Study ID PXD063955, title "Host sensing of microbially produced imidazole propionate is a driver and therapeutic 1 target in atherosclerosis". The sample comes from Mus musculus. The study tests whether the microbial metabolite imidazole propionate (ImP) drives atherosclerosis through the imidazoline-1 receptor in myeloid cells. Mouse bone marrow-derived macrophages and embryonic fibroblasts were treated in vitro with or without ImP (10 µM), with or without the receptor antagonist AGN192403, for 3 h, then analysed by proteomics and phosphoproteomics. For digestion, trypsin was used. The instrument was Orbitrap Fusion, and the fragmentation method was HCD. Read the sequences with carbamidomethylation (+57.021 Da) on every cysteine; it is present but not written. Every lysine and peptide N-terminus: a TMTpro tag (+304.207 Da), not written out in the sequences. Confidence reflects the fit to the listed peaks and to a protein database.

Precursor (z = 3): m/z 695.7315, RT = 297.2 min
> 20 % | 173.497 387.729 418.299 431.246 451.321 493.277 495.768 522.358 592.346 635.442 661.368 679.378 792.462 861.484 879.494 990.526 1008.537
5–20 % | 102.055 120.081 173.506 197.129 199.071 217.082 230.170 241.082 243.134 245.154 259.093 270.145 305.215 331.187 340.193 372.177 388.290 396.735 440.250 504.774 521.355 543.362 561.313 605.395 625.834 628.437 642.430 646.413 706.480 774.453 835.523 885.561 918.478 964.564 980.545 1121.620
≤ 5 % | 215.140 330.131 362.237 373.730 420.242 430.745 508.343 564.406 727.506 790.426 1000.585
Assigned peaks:
- imm E, 102.055
- int SE-H2O, 199.071
- int EI-CO, 215.140
- int SE, 217.082
- int EE-H2O, 241.082
- int EI, 243.134
- int EE, 259.093
- whole tag, 305.215
- int EEA, 330.131
- b1+, 362.237
- int EIE, 372.177
- y1+, 451.321
- b2+, 493.277
- y2+, 522.358
- b3+, 592.346
- y3+, 635.442
- b4-H2O+, 661.368
- b4+, 679.378
- y4+, 706.480
- b5-H2O+, 774.453
- b5+, 792.462
- y5+, 835.523
- b6-H2O+, 861.484
- b6+, 879.494
- y6+, 964.564
- a7+, 980.545
- b7-H2O+, 990.526
- b7+, 1008.537
- b8+, 1121.620
Ranking: {"GMVSLSEIEEALAK": "almost certain, 99%"}
Mods: only the fixed ones
Calculated mass: 2084.1684 Da
Error: +2.0 ppm
Share of listed intensity explained: 64%
Bond coverage: 13 of 13
Taxon: Mus musculus
Measured neutral mass: 2084.173 Da
Order taken from the database: none